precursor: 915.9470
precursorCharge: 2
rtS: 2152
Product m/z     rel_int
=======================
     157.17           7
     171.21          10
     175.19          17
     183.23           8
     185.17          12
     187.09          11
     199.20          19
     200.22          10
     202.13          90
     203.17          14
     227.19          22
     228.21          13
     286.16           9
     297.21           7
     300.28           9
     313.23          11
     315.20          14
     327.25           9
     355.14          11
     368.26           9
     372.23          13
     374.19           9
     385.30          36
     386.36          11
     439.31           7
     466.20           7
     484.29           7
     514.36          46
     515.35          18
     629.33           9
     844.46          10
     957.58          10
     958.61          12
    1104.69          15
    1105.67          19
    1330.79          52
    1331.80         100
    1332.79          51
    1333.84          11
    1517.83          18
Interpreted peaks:
157.17,y1-H2O
175.19,y1
185.17,b2-NH3
202.13,b2
297.21,b3-H2O
315.20,b3
355.14,b4-NH3
368.26,y3-NH3
372.23,b4
385.30,y3
386.36,y3 iso1
484.29,b5-NH3
514.36,y4
515.35,y4 iso1
629.33,y5
957.58,y8
1104.69,y9
1330.79,y11
Suggested sequence: SNLGEPEFNTLDEPIR
Estimated confidence: 99%
Competing matches: none found
Modified residues: none; Molecular formula: C79H123N21O29; Intensity explained: 50%; Cleavages seen: 10 of 15; Source protein: Protein YIPF (413898, A0A7M7IIH8); Location: 35-50; Organism: Apis mellifera; Neutral mass: 1829.879 Da; Order not fixed by the main ion series: S1-N2, P6-E7, N9-L11, P14-I15

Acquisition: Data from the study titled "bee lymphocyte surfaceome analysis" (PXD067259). Organism(s): Apis mellifera. The study maps the cell surface proteome (surfaceome) of honey bee hemocytes to catalogue proteins that mediate immune cell interactions. Hemocytes were shaved with trypsin to release surface peptides, which were analysed by shotgun proteomics alongside transcriptomics. Conditions of this sample: material: hemocytes; extract: cell-surface tryptic shaving peptides. Proteins were subjected to digestion with trypsin. How were the spectra acquired? On Orbitrap Exploris 240, using HCD. Fragment masses are of low resolution, good to about 0.5 m/z.